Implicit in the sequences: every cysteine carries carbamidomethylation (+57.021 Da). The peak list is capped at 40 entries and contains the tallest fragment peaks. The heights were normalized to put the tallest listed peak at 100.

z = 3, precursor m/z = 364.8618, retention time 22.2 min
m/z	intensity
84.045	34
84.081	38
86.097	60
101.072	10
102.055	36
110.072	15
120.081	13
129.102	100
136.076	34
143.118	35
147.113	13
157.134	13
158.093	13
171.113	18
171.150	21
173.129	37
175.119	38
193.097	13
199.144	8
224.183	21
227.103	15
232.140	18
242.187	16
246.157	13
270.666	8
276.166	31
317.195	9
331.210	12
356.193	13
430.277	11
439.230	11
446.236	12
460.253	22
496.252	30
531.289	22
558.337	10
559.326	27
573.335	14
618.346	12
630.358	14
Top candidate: KLPEEGYTR (confidence 99%)
PTMs: none; Chemical formula: C48H77N13O16; Calculated mass: 1091.5611 Da; Precursor error: +2.2 ppm; Intensity explained: 38%; Backbone bonds with an ion: 5 of 8; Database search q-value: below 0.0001; Source protein: Menaquinone biosynthesis decarboxylase (OGH68_21035, A0ABY6IAH6); Protein positions: 448-456; Organism: Streptomyces peucetius; Neutral mass: 1091.564 Da
Assigned peaks:
m/z 175.119: y1
m/z 276.166: y2
m/z 439.230: y3
m/z 496.252: y4
m/z 242.187: b2
m/z 158.093: y1-NH3
m/z 84.045: immonium E-H2O
m/z 84.081: immonium K-NH3
m/z 86.097: immonium L/I
m/z 102.055: immonium E
m/z 136.076: immonium Y

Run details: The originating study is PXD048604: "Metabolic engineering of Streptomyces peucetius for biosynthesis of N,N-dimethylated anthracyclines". The sample analysed here came from Streptomyces peucetius subsp. caesius. The protease here was trypsin. Spectra from Q Exactive HF, fragmentation method HCD.